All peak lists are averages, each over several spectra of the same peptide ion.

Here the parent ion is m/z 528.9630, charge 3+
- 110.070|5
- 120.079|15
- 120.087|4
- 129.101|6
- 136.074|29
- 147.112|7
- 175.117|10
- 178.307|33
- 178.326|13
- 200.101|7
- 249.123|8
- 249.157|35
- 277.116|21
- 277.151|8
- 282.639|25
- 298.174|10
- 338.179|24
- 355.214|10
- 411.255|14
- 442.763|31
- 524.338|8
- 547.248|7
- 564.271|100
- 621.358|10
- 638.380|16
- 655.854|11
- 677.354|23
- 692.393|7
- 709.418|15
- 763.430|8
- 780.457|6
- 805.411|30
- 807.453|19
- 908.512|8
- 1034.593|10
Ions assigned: 175.117 = y1 +R; 338.179 = y2 +Y; 564.271 = y4 +PE; 282.639 = y4^2; 677.354 = y5 +I; 805.411 = y6 +Q; 298.174 = b3 +PSL; 411.255 = b4 +I; 524.338 = b5 +L; 638.380 = b6 +N; 709.418 = b7 +A; 780.457 = b8 +A; 908.512 = b9 +Q; 547.248 = y4-NH3; 621.358 = b6-NH3; 692.393 = b7-NH3; 763.430 = b8-NH3; 200.101 = internal AQ; 136.074 = Imm-Y
Leading candidate: PSLILNAAQIPEYR 99%
Theoretical neutral mass: 1583.8671 Da
Matched intensity: 60%
Bond coverage: 10 of 13
Protein match: Transaldolase B (talB, P0A870)
Protein positions: 36-49
Residues whose order the peaks leave open: P1-L3, P11-E12

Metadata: Origin (species): Escherichia coli. The method of fragmentation was HCD.